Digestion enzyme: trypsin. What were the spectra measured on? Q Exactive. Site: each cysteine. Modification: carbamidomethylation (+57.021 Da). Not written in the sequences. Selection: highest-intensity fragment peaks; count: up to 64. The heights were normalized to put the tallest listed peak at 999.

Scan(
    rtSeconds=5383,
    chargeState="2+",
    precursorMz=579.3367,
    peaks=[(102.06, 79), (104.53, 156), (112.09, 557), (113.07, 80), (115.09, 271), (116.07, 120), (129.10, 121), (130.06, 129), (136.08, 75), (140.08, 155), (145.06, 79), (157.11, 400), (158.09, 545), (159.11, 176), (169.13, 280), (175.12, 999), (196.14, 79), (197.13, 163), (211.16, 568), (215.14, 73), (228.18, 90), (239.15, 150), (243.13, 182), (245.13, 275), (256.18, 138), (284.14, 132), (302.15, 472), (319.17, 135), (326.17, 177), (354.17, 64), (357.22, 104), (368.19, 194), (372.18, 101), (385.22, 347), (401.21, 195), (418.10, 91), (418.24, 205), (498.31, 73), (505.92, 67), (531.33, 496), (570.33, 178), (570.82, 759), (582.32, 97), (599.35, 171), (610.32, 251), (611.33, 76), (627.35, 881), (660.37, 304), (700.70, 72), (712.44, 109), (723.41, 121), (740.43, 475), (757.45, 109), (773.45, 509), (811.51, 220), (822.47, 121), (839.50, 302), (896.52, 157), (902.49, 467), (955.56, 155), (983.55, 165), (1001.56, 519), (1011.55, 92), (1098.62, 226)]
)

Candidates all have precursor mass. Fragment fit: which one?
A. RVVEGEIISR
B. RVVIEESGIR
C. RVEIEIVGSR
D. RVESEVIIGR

The answer is RVEIEIVGSR, option C. Matched ions (b and y): 6 for A, 5 for B, 16 for C and 7 for D.

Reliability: confident, 99%
Matched peaks:
* 102.06 = immonium E
* 112.09 = immonium R-NH3
* 145.06 = int. GS
* 157.11 = y1-H2O
* 158.09 = y1-NH3
* 175.12 = y1
* 215.14 = int. EI-CO
* 228.18 = a2
* 239.15 = b2-NH3
* 243.13 = int. EI
* 245.13 = y2-NH3
* 256.18 = b2
* 302.15 = y3-NH3
* 319.17 = y3
* 354.17 = int. EIE-H2O
* 357.22 = a3
* 368.19 = b3-NH3
* 372.18 = int. EIE
* 385.22 = b3
* 401.21 = y4-NH3
* 418.24 = y4
* 498.31 = b4
* 531.33 = y5
* 570.33 = prec-H2O++
* 570.82 = prec-NH3++
* 599.35 = a5
* 610.32 = b5-NH3
* 627.35 = b5
* 660.37 = y6
* 712.44 = a6
* 723.41 = b6-NH3
* 740.43 = b6
* 773.45 = y7
* 811.51 = a7
* 822.47 = b7-NH3
* 839.50 = b7
* 896.52 = b8
* 902.49 = y8
* 955.56 = a9
* 983.55 = b9
* 1001.56 = y9